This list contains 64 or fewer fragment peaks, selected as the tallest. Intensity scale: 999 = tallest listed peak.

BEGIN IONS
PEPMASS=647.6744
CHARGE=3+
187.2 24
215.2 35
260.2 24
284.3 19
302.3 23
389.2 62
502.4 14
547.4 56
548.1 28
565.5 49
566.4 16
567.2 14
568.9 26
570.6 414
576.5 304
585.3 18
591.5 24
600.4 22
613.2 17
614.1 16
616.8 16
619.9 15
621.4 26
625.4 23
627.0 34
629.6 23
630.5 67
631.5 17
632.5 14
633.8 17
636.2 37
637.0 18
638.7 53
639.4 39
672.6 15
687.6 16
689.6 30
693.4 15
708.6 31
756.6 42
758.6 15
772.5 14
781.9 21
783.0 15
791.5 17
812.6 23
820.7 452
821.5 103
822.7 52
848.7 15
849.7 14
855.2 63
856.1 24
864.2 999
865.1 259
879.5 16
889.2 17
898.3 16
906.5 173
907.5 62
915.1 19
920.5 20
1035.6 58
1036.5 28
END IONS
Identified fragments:
* 864.2 = y16++
* 576.5 = y16+++
* 215.2 = b2
* 302.3 = b3
* 570.6 = y16-H2O+++
* 820.7 = b8 or y15++
Peptide call: TLSPQGVHIEGLENYGVK
Estimated confidence: secure, 99%
Modifications: none | Theoretical neutral mass: 1940.0003 Da | Mass error: +0.5 ppm | Matched intensity: 52% | Protein match: Plexin-A4 (A0A8W8LRW1) | Residues: 1592-1609 | Order taken from the database: T1-L2, P4-K18

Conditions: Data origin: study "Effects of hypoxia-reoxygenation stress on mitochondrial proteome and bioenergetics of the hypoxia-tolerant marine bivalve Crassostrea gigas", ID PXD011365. Sample from Magallana gigas. Conditions of this sample: material: gill mitochondria; extract: phosphoprotein-enriched mitochondrial proteins. Proteolytic enzyme: trypsin. Expect fragment mass errors of up to 0.5 m/z.